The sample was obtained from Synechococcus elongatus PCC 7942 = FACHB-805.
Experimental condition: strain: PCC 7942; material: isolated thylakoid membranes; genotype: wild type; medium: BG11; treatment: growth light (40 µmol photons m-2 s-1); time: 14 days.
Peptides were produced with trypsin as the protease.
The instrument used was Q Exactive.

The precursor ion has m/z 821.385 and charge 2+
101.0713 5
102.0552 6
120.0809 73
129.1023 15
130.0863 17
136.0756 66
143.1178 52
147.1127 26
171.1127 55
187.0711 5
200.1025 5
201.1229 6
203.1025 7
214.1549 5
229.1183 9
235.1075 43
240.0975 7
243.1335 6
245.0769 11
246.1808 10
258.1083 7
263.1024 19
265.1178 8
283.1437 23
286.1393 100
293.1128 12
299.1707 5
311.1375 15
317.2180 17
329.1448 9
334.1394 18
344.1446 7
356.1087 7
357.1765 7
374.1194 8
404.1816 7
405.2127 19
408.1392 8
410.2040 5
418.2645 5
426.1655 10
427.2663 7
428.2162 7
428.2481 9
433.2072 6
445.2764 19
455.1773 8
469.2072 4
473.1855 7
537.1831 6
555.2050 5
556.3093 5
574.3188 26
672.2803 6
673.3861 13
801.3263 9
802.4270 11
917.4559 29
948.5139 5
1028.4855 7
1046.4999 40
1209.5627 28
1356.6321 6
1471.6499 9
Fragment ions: 147.1127 -> y1 +K, 246.1808 -> y2 +V, 317.2180 -> y3 +A, 445.2764 -> y4 +Q, 574.3188 -> y5 +E, 673.3861 -> y6 +V, 802.4270 -> y7 +E, 917.4559 -> y8 +D, 1046.4999 -> y9 +E, 1209.5627 -> y10 +Y, 1356.6321 -> y11 +F, 1471.6499 -> y12 +D, 171.1127 -> b2 +VA, 286.1393 -> b3 +D, 433.2072 -> b4 +F, 129.1023 -> y1-H2O, 130.0863 -> y1-NH3, 427.2663 -> y4-H2O, 428.2481 -> y4-NH3, 556.3093 -> y5-H2O, 1028.4855 -> y9-H2O, 143.1178 -> a2, 405.2127 -> a4, 187.0711 -> internal-AD, 200.1025 -> internal-QA, 201.1229 -> internal-EV-CO, 229.1183 -> internal-EV, 235.1075 -> internal-DF-CO, 240.0975 -> internal-EQ-H2O, 245.0769 -> internal-ED, 258.1083 -> internal-EQ, 263.1024 -> internal-DF, 265.1178 -> internal-YE-CO, 283.1437 -> internal-FY-CO, 293.1128 -> internal-YE, 299.1707 -> internal-QAV, 311.1375 -> internal-FY, 329.1448 -> internal-EQA, 334.1394 -> internal-ADF, 344.1446 -> internal-DEV, 356.1087 -> internal-EDE-H2O, 357.1765 -> internal-VEQ, 374.1194 -> internal-EDE, 408.1392 -> internal-YED, 426.1655 -> internal-DFY, 428.2162 -> internal-VEQA, 473.1855 -> internal-EDEV, 537.1831 -> internal-YEDE, 555.2050 -> internal-DFYE, 101.0713 -> imm Q, 102.0552 -> imm E, 120.0809 -> imm F, 136.0756 -> imm Y
Best match: VADFYEDEVEQAVK 0.99
Modifications: none; Monoisotopic mass: 1640.7570 Da; Explained intensity: 93%; Neutral mass: 1640.755 Da; Stretches of unproven order: V1-A2